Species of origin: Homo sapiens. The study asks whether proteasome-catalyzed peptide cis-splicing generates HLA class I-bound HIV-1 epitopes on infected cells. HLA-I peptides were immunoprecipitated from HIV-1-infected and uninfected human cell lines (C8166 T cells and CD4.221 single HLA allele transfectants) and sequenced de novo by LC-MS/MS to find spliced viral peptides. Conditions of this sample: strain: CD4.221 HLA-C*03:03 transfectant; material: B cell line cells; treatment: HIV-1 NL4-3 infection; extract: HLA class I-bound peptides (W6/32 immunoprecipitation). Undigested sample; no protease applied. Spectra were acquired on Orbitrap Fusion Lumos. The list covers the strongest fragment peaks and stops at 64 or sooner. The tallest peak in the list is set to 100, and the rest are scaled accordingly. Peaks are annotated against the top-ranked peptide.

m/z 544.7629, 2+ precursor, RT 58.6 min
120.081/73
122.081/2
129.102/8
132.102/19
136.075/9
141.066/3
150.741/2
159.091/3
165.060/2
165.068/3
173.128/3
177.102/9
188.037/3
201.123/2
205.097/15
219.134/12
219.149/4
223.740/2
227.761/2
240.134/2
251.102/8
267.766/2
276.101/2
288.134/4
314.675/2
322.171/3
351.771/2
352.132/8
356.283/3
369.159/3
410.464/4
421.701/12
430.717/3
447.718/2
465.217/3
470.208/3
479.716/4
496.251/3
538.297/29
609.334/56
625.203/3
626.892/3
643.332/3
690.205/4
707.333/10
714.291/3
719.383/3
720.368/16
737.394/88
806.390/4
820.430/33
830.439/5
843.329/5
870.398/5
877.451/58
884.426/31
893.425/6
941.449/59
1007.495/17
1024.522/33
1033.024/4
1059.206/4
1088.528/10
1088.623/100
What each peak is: 132.102 -> y1+ +L, 219.134 -> y2+ +S, 538.297 -> y4+ +RY, 609.334 -> y5+ +A, 737.394 -> y6+ +Q, 884.426 -> y7+ +M[Oxidation], 941.449 -> y8+ +G, 205.097 -> b2+ +FG, 352.132 -> b3+ +M[Oxidation], 707.333 -> b6+ +QAR, 870.398 -> b7+ +Y, 201.123 -> y2-H2O+, 719.383 -> y6-H2O+, 720.368 -> y6-NH3+, 820.430 -> y7-CH4SO+, 877.451 -> y8-CH4SO+, 288.134 -> b3-CH4SO+, 643.332 -> b6-CH4SO+, 806.390 -> b7-CH4SO+, 893.425 -> b8-CH4SO+, 470.208 -> b8-H2O++, 177.102 -> a2+, 251.102 -> int(YS), 276.101 -> int(M[Oxidation]Q), 120.081 -> imm(F), 136.075 -> imm(Y)
Peptide: FGM[Oxidation]QARYSL
Confidence: very high, 99%
Other contenders: nothing close
Mods: oxidation on M3; Formula: C48H73N13O14S; Monoisotopic mass: 1087.5121 Da; Mass error: -0.8 ppm; Explained intensity: 67%; Bonds covered: 8 of 8; Source protein: Thymidylate synthase (TYMS, P04818); Position in protein: 59-67; Organism: Homo sapiens; Neutral mass: 1087.511 Da; Residues whose order the peaks leave open: none